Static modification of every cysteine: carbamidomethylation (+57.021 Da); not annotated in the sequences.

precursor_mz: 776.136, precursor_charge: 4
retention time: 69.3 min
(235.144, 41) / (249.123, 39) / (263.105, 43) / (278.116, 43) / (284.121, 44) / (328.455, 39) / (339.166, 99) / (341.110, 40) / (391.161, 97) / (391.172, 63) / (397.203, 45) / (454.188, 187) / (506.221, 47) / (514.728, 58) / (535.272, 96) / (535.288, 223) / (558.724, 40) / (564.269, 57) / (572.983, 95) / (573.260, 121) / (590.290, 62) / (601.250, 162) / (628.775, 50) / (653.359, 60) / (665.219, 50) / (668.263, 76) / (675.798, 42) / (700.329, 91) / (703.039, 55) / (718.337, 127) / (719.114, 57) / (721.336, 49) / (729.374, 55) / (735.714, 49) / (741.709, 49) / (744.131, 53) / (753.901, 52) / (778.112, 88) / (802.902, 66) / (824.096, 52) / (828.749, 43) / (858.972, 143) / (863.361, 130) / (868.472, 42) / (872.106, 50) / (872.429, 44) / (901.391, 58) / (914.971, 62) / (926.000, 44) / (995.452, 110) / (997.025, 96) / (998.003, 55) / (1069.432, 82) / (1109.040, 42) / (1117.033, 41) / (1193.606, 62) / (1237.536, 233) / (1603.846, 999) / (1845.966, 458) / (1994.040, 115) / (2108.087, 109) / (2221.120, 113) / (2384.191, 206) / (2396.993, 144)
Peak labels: y(13) 2+ (753.901), y(14) (1603.846), y(14) 3+ (535.288), y(15) 2+ (858.972), y(15) 3+ (572.983), y(16) (1845.966), y(17) 2+ (997.025), y(18) 3+ (703.039), y(19) (2221.120), y(20) (2384.191), y(24) 4+ (719.114), b(6) (718.337), b(8) (995.452), y(16)-NH3 2+ (914.971), b(3)-H2O (339.166), b(4)-H2O (454.188), b(6)-H2O (700.329), DF internal (263.105), YN internal (278.116), QDF internal (391.161), PADLKQ internal (653.359)
Call: EVQDFVYNNFEIPADLKQNNYKGEVK
Assignment confidence: 90%
Monoisotopic mass: 3100.5142 Da; Share of listed intensity explained: 54%; Bonds covered: 9 of 25; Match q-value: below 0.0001; Source protein: RemB (remB, A5FJC9); Location: 52-77; Organism: Flavobacterium johnsoniae; Neutral mass: 3100.515 Da

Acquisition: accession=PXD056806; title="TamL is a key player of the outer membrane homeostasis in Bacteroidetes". The biological source of the sample is Flavobacterium johnsoniae. Experimental condition: medium: CYE medium. The digest was prepared with trypsin. Source instrument: timsTOF Pro.